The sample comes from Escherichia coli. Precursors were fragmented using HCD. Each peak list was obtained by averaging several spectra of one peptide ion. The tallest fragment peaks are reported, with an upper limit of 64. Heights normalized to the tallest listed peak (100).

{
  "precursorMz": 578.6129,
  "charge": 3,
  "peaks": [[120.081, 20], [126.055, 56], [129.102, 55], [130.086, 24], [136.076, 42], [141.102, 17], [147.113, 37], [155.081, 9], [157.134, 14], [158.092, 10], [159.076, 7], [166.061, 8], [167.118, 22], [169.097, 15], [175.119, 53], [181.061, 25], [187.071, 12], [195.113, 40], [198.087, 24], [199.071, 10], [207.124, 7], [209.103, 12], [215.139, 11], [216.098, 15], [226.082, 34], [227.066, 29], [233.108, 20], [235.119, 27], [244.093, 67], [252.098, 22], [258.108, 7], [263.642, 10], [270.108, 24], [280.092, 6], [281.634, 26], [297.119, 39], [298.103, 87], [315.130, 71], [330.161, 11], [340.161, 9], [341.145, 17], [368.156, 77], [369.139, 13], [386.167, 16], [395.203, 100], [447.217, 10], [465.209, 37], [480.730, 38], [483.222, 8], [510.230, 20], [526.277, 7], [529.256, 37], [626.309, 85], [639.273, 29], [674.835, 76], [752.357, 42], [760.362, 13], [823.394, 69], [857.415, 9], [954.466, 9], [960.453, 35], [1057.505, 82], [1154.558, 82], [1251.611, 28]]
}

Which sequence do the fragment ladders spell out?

The precursor sits at m/z 578.6129 with charge 3+, so the neutral mass is 1732.817 Da.

The y ladder begins at 19.018 (water plus a proton) and is read from the C-terminus:
y1 175.119: +156.101 = R
y3 395.203: +220.084 = a gap (could be G + Y, in either order)
y4 510.230: +115.027 = D
y5 639.273: +129.043 = E
y6 752.357: +113.084 = L/I
y7 823.394: +71.037 = A
y8 960.453: +137.059 = H
y9 1057.505: +97.052 = P
y10 1154.558: +97.053 = P
y11 1251.611: +97.053 = P
Delta mass, final y ion to intact peptide (MH+): 482.21 = an unread stretch

b ladder, read from the N-terminal end, beginning with a proton (1.007):
b2 244.093: +243.086 = a gap (could be D + Q, or E + N, or G + W, in either order)
b3 315.130: +71.037 = A
b4 386.167: +71.037 = A
b5 483.222: +97.055 = P

Combined: [243.086 Da]AAPPPPHALED[220.084 Da]R. These steps give only the mass of each gap. L is written for L/I.

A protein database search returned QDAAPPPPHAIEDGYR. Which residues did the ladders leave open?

243.086 = QD (calculated 243.086)
220.084 = GY (calculated 220.085)
Whole peptide: calculated 1732.817 Da, measured 1732.817.

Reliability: secure
Annotation: [(395.203, "y3"), (298.103, "b3-NH3"), (626.309, "y11++"), (1154.558, "y10"), (1057.505, "y9"), (368.156, "b4-H2O"), (674.835, "y12++"), (315.130, "b3"), (823.394, "y7"), (244.093, "b2"), (175.119, "y1"), (136.076, "Y immonium"), (752.357, "y6"), (195.113, "int. PP"), (297.119, "b3-H2O"), (480.730, "y8++"), (529.256, "y9++"), (465.209, "b5-H2O"), (960.453, "y8"), (226.082, "b2-H2O"), (227.066, "b2-NH3"), (639.273, "y5"), (1251.611, "y11"), (235.119, "int. PH"), (167.118, "int. PP-CO"), (510.230, "y4"), (141.102, "int. AP-CO"), (386.167, "b4"), (216.098, "a2"), (169.097, "int. AP"), (369.139, "b4-NH3"), (187.071, "int. DA"), (209.103, "int. HA"), (158.092, "y1-NH3"), (447.217, "b9-H2O++"), (483.222, "b5"), (207.124, "int. PH-CO"), (526.277, "int. PPPPH"), (159.076, "int. DA-CO"), (258.108, "int. DAA")]